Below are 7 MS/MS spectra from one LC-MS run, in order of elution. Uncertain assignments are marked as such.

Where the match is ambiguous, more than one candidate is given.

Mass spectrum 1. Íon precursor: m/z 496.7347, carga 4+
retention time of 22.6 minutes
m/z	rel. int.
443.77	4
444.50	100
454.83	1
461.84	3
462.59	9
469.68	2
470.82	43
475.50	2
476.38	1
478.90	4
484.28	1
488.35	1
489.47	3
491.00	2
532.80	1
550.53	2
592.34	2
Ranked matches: no confident match

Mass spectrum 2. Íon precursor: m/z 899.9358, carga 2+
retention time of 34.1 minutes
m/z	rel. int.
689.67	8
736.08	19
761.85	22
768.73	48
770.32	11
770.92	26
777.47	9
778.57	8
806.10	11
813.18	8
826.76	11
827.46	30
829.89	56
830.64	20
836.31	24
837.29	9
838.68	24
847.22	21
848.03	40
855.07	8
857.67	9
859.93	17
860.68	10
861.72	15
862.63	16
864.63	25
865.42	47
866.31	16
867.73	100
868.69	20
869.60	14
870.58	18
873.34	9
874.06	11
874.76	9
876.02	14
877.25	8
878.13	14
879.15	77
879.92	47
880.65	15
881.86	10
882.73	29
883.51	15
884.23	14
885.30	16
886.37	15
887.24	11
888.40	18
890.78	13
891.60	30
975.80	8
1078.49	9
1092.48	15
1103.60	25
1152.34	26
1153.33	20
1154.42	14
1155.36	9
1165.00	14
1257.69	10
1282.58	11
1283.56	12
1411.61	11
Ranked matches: {"SALRDAYC(cam)SEEKELK": "good"}
Error: +0.2 ppm | Explained intensity: 4% | Protein match: Microtubule-associated protein 1B (Map1b, P14873) | Organism: Mus musculus | Order taken from the database: S1-Y7, S9-E11, K12-K15
Annotation: 777.47 is b7; 862.63 is y7; 890.78 is p-18^2; 1282.58 is b11

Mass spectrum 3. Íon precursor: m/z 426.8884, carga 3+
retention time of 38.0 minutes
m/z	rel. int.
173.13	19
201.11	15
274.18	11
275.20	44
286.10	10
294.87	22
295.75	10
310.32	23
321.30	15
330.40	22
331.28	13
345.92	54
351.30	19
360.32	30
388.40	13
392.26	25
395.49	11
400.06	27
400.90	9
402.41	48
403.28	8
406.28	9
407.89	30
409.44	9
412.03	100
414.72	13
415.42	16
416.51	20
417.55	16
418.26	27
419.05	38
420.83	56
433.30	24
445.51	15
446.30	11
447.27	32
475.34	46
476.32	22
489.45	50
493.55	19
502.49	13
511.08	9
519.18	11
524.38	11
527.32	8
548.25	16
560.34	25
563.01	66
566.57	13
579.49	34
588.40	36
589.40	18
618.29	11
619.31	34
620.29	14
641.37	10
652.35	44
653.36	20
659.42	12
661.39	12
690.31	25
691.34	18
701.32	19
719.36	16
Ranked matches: {"FQHYLDSLQK": "tentative", "FQHYDLSLQK": "speculative"}
The order of two neighbouring residues is in doubt.
Annotation (first sequence): 275.20 is y2; 388.40 is y3; 475.34 is y4; 502.49 is y8^2

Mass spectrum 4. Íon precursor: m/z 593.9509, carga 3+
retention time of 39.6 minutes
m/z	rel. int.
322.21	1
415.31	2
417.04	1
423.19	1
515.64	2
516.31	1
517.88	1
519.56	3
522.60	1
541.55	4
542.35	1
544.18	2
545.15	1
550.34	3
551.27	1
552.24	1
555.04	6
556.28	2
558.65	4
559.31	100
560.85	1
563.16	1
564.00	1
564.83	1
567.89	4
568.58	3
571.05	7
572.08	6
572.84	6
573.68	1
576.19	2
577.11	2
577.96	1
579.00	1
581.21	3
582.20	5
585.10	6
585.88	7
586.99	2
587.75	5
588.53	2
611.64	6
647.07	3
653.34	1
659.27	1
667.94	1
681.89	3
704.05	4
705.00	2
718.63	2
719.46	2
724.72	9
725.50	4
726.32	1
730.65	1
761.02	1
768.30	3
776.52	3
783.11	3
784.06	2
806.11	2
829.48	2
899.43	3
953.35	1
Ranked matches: {"VGGEFFFDPQPTDAPR": "speculative"}
Annotation: 559.31 is y5; 899.43 is b8

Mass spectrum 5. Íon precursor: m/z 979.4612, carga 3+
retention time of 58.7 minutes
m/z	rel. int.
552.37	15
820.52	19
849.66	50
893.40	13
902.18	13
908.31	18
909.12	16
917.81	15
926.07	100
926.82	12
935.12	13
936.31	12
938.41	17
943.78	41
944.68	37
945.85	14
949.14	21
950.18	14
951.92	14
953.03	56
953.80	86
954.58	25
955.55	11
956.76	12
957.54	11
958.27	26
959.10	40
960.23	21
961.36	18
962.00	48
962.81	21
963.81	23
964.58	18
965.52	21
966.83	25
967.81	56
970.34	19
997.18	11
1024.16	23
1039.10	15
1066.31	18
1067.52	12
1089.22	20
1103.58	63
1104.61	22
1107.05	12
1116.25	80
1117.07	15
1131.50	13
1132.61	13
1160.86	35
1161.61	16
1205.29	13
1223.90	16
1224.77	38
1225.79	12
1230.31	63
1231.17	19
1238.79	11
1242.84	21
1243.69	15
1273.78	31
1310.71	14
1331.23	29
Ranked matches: {"QFDSPMPSPFHGGSFTLPLDTMKNER": "good"}
Error: -0.5 ppm | Explained intensity: 25% | Protein match: Microtubule-associated protein 2 (Map2, P20357) | Organism: Mus musculus | Order taken from the database: Q1-F2, P5-M6, P7-S8, P9-F10, H11-L17, P18-L19, D20-R26
Annotation: 849.66 is y23^3; 893.40 is y7; 902.18 is y16^2; 917.81 is b17^2; 1024.16 is y18^2; 1103.58 is y9; 1104.61 is y9 iso1; 1116.25 is y20^2; 1230.31 is y22^2; 1273.78 is y23^2; 1331.23 is y24^2

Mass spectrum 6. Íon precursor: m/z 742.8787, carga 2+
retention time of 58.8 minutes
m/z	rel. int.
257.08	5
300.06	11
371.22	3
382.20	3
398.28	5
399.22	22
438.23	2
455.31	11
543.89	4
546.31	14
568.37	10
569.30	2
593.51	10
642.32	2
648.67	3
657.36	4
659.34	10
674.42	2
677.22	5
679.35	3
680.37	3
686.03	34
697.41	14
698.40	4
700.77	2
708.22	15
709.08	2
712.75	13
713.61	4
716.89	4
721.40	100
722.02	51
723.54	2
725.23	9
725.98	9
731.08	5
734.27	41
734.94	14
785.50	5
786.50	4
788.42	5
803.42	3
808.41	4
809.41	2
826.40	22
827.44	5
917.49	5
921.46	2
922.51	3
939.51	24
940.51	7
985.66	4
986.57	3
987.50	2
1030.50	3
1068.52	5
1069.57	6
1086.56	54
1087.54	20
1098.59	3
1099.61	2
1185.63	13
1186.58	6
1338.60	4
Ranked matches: no reliable match

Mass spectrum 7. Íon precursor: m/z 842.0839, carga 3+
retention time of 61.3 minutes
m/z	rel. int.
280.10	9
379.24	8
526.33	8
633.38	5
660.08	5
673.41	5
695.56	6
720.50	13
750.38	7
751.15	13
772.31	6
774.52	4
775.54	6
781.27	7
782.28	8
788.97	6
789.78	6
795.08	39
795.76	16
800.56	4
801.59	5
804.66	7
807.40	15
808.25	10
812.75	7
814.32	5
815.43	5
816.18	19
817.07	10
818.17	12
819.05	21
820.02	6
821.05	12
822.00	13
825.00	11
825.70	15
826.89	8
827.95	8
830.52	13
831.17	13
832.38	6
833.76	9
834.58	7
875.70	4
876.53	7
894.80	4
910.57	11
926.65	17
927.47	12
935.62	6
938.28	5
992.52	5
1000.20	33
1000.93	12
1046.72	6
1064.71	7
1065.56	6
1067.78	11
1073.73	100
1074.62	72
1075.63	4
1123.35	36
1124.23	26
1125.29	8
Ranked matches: {"AAHVFFTDSC(cam)PDALFNELVKSR": "good"}
Error: +3.3 ppm | Explained intensity: 33% | Protein match: Syntaxin-binding protein 1 (Stxbp1, O08599) | Organism: Mus musculus | Order taken from the database: D8-L14, F15-R22
Annotation: 280.10 is b3; 379.24 is b4; 526.33 is b5; 673.41 is b6; 774.52 is b7; 795.08 is y20^3; 926.65 is y16^2; 992.52 is y8; 1000.20 is y17^2; 1073.73 is y18^2; 1123.35 is y19^2

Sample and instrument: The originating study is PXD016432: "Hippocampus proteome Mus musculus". Biological source: Mus musculus. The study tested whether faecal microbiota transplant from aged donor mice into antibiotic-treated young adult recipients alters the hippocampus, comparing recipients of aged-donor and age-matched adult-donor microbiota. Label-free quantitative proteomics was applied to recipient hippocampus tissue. Proteins were subjected to digestion with trypsin. Recorded with CID fragmentation (instrument: Orbitrap Fusion ETD). Fragment m/z values are accurate only to about 0.5.